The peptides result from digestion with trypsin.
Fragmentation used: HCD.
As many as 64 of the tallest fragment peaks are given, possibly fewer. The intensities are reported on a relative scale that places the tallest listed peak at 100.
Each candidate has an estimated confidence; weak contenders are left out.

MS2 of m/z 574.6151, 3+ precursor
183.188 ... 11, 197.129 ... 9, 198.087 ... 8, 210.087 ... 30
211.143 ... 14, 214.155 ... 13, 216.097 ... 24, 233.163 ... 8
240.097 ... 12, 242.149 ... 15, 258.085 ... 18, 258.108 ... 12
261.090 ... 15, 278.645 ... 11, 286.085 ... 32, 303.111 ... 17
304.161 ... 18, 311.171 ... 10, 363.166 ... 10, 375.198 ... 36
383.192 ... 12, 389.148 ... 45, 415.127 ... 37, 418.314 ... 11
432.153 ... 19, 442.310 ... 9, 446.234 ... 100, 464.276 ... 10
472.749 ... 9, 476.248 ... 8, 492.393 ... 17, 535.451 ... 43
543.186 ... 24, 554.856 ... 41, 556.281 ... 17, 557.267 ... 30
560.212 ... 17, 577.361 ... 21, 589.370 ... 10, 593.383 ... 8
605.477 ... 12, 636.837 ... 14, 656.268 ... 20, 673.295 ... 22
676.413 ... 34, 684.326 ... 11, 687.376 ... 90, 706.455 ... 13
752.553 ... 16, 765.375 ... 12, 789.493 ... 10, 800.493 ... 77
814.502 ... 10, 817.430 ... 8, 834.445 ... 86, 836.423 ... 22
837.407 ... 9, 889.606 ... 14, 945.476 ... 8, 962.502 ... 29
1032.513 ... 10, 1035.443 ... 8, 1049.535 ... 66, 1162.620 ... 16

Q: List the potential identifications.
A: [+43.0058]-QMEQISQFLQAAER
Chance of being right: 0.99

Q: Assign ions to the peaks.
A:
| m/z | ion |
|---|---|
| 198.087 | int(SQ-H2O) |
| 214.155 | int(QI-CO) |
| 216.097 | int(SQ) |
| 240.097 | int(EQ-H2O) |
| 242.149 | int(QI) |
| 258.108 | int(EQ) |
| 261.090 | int(ME) |
| 278.645 | y(5)-H2O 2+ |
| 286.085 | b(2)-NH3 |
| 303.111 | b(2) |
| 304.161 | y(2) |
| 363.166 | int(SQF) |
| 375.198 | y(3) |
| 389.148 | int(MEQ) |
| 415.127 | b(3)-NH3 |
| 432.153 | b(3) |
| 446.234 | y(4) |
| 472.749 | y(8)-H2O 2+ |
| 476.248 | int(ISQF) |
| 543.186 | b(4)-NH3 |
| 556.281 | y(5)-H2O |
| 557.267 | y(5)-NH3 |
| 560.212 | b(4) |
| 636.837 | y(11)-H2O 2+ |
| 656.268 | b(5)-NH3 |
| 673.295 | b(5) |
| 687.376 | y(6) |
| 834.445 | y(7) |
| 945.476 | y(8)-NH3 |
| 962.502 | y(8) |
| 1032.513 | y(9)-NH3 |
| 1049.535 | y(9) |
| 1162.620 | y(10) |

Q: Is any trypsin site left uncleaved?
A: There are none.

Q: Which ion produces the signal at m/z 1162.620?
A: m/z 1162.620: y(10), the last 10 residues (ISQFLQAAER), charge 1+.